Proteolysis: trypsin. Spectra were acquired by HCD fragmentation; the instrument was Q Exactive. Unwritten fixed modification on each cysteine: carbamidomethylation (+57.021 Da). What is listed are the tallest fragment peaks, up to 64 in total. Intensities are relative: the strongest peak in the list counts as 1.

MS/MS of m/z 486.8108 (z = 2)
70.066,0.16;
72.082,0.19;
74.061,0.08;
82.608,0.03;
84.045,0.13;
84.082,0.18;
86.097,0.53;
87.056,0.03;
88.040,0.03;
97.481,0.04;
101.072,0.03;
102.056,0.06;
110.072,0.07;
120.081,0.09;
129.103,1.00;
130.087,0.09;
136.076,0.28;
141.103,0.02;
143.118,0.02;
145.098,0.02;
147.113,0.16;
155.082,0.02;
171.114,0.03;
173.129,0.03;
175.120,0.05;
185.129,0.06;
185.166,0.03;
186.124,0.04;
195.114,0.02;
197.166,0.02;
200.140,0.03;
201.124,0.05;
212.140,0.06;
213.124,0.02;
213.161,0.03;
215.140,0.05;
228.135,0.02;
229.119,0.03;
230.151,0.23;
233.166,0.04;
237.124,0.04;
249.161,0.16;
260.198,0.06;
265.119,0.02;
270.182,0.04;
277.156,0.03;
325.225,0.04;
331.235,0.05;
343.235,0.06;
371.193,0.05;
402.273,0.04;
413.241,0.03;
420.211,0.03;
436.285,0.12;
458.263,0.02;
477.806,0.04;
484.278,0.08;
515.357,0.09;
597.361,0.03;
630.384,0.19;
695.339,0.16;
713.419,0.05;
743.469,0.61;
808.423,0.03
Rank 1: TKLDLAALK
Probability correct: 99%
Molecular formula: C44H81N11O13 | Intensity explained: 64% | Bond coverage: 8 of 8 | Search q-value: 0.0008 | Neutral mass: 971.607 Da
Annotation:
74.061: a(1)
84.082: Imm-K-17
86.097: Imm-L/I
88.040: Imm-D
129.103: y(1)-18
130.087: y(1)-17
147.113: y(1)
185.129: int LA
201.124: int LD-28
212.140: b(2)-18
213.124: b(2)-17
229.119: int LD
230.151: b(2)
260.198: y(2)
325.225: b(3)-18
331.235: y(3)
343.235: b(3)
371.193: int DLAA
402.273: y(4)
413.241: int LDLA
436.285: y(8)^2
458.263: b(4)
477.806: precursor-18^2
515.357: y(5)
630.384: y(6)
713.419: b(7)
743.469: y(7)